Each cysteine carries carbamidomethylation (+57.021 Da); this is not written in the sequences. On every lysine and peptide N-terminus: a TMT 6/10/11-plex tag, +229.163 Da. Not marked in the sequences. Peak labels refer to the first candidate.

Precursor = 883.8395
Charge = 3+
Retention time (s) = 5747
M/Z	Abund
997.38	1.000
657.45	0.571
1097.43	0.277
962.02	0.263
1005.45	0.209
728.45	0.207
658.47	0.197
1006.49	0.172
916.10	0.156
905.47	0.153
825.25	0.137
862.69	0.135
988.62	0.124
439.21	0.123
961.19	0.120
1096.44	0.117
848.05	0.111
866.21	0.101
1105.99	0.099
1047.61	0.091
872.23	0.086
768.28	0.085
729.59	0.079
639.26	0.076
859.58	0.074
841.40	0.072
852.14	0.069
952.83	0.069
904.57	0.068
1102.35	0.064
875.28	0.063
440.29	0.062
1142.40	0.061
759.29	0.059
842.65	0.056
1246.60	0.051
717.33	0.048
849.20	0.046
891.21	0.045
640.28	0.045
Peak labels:
657.45	y4
658.47	y4 M+1
717.33	b9++
728.45	y5
729.59	y5 M+1
768.28	b10++
825.25	b11++
841.40	y6
905.47	b12++
997.38	b14++
1102.35	b16++
Call: KIISNASCTTNCLAPLAK
Estimated probability: 0.90
Also possible: n/a
Mods: only the fixed ones
Elemental formula: C106[13C]12H204N27[15N]3O33S2
Theoretical neutral mass: 2648.4962 Da
Mass error: +0.2 ppm
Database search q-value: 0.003
Protein: Glyceraldehyde-3-phosphate dehydrogenase (GAPDH, P04406)
Position in protein: 145-162
Measured neutral mass: 2648.497 Da
Termini: one end was not made by the enzyme

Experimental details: The sample was sourced from Homo sapiens. The sample: run type: fraction series; material: hiPSC-derived pancreatic endocrine cells and adult pancreatic islets (mixed in TMT pool); extract: basic pH reversed-phase peptide fraction. Peptides were produced with trypsin as the protease. Peptides were fragmented with CID and the spectra were recorded on Orbitrap Fusion. Low-resolution MS/MS; allow 0.5 m/z on fragment masses.